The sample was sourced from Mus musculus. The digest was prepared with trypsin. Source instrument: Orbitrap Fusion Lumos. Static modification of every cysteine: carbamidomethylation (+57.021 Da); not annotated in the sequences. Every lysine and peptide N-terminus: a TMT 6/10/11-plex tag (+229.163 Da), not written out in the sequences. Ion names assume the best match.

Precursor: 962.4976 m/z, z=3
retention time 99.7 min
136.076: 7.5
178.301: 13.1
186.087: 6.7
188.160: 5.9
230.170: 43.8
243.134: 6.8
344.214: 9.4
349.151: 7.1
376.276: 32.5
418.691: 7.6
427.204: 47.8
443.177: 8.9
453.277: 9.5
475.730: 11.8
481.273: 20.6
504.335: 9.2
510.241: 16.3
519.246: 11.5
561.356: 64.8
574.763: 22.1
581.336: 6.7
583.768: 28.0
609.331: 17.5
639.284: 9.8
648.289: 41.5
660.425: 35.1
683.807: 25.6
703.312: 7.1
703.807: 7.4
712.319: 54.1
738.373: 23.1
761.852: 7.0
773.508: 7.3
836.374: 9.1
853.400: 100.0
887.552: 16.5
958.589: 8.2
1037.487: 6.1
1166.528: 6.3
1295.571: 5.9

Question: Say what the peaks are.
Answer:
- imm Y, 136.076
- AN internal, 186.087
- whole tag, 230.170
- LE internal, 243.134
- b1, 344.214
- YAN internal, 349.151
- y1, 376.276
- b5-NH3^2, 418.691
- b5^2, 427.204
- PSEE internal, 443.177
- a2, 453.277
- b6^2, 475.730
- b2, 481.273
- y2, 504.335
- b7-H2O^2, 510.241
- b7^2, 519.246
- y3, 561.356
- b8-H2O^2, 574.763
- a3, 581.336
- b8^2, 583.768
- b3, 609.331
- b9-H2O^2, 639.284
- b9^2, 648.289
- y4, 660.425
- b10^2, 683.807
- b11-H2O^2, 703.312
- b11-NH3^2, 703.807
- b11^2, 712.319
- b4, 738.373
- b12^2, 761.852
- y5, 773.508
- b5-NH3, 836.374
- b5, 853.400
- y6, 887.552
- y7, 958.589
- b7, 1037.487
- b8, 1166.528
- b9, 1295.571

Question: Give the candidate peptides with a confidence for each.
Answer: NHQEDPSEEAGVLEYANLVGQK, 99%

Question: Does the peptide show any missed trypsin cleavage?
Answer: No missed cleavages.